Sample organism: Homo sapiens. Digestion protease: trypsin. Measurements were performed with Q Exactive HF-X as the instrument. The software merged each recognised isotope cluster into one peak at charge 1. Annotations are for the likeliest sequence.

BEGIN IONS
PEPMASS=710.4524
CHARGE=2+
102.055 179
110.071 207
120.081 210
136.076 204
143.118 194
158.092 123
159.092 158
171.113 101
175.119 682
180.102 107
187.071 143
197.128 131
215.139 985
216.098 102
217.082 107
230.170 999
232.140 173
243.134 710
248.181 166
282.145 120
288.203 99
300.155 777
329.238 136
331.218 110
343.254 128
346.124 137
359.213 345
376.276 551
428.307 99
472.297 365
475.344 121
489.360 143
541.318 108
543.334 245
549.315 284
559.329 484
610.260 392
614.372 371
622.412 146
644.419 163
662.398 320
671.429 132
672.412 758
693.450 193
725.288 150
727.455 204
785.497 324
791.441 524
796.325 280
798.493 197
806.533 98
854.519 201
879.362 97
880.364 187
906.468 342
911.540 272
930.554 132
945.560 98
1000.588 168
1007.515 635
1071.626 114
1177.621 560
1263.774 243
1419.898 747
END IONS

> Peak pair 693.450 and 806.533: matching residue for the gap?
The gap is 113.083, which matches leucine or isoleucine (L/I), residue mass 113.084.

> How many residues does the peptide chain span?
The peptide is 9 residues long.

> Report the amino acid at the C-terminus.
It is lysine (K).

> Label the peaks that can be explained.
y1+ (376.28), y2+ (475.34), y3+ (622.41), y4+ (693.45), y5+ (806.53), b1+ (359.21), b2+ (472.30), b3+ (543.33), b4+ (614.37), b5+ (727.46), b6+ (798.49), b7+ (945.56), a1+ (331.22), parent+ (1419.90), E immonium (102.06), F immonium (120.08), cleaved tag (230.17)

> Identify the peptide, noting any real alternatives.
(+229.16)-ELAAIAFVK(+229.16)
ID confidence: 99%
Alternative assignments: n/a

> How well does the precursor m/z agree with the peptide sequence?
The mass error is 0.0 ppm, as the calculated m/z is 710.4524.

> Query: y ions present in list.
y1, y2, y3, y4 and y5.